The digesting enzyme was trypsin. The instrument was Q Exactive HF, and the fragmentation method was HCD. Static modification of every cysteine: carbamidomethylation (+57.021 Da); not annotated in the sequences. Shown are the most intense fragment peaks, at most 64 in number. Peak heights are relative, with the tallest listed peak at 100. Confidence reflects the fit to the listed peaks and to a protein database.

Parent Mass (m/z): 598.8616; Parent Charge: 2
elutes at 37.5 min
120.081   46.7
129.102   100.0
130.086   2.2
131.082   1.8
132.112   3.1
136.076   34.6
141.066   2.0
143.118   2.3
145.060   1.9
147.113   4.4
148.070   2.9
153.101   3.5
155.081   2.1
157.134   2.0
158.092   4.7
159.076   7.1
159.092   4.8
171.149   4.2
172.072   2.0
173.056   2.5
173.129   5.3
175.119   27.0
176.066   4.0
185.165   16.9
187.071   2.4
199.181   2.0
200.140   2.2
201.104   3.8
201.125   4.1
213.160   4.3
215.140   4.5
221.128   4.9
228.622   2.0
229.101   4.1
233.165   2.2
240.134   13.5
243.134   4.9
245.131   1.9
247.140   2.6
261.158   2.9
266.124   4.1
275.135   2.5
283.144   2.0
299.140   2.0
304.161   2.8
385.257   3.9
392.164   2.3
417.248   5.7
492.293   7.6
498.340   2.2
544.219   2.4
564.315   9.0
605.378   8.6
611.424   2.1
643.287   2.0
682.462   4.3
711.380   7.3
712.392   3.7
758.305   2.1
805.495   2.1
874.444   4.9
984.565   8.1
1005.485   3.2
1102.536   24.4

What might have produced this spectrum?
1) LVGNMALLPIR: 0.99

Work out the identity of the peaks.
158.09 y1-NH3
175.12 y1
185.17 a2
213.16 b2
385.26 y3
498.34 y4
611.42 y5
682.46 y6
984.57 y9

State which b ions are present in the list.
b2.

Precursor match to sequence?
-2.0 ppm, based on a calculated m/z of 598.8628.